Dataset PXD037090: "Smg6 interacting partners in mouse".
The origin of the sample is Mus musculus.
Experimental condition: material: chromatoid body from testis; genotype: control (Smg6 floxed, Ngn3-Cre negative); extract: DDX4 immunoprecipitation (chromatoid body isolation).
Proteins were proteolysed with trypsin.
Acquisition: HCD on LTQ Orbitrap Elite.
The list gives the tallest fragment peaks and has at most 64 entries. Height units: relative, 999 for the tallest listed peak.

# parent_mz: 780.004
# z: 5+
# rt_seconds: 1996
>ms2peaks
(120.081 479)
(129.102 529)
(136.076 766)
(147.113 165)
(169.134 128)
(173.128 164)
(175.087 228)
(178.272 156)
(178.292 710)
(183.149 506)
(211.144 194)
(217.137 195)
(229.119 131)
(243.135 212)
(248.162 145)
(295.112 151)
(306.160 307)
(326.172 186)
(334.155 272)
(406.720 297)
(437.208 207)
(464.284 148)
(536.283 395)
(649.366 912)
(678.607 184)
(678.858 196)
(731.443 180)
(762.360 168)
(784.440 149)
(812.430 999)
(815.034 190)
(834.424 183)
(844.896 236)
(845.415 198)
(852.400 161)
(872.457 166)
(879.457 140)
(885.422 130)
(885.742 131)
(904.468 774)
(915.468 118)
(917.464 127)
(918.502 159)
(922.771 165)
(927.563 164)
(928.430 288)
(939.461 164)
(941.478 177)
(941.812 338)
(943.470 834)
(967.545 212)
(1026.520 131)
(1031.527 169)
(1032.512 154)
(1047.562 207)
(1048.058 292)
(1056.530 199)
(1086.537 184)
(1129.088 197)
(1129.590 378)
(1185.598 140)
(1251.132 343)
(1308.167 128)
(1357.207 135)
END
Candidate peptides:
1. HGLEVIYMIEPIDEYC[Carbamidomethyl]VQQLKEFEGKTLVSVTK (prob. 0.90)
Elemental formula: C176H279N41O54S2 | Calculated mass: 3894.9787 Da | Backbone bonds with an ion: 11 of 32 | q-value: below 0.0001 | Protein match: Heat shock protein HSP 90-alpha (Hsp90aa1, P07901) | Location: 515-547 | Stretches of unproven order: H1-V5, I9-E10, P11-I12, D13-E14, V17-V31
Identified fragments: y1 147.113; y2 248.162; y17++ 967.545; y18++ 1047.562; y19++ 1129.088; y21++ 1251.132; y21+++ 834.424; y23+++ 904.468; b5 536.283; b6 649.366; b7 812.430; b7++ 406.720; b8 943.470; b10 1185.598; y1-H2O 129.102; a7 784.440; internal PI-CO 183.149; internal PI 211.144; internal EV 229.119; internal LE 243.135; internal YM 295.112; internal PID 326.172; imm. F 120.081; imm. Y 136.076; y18++ isotope 1048.058; y19++ isotope 1129.590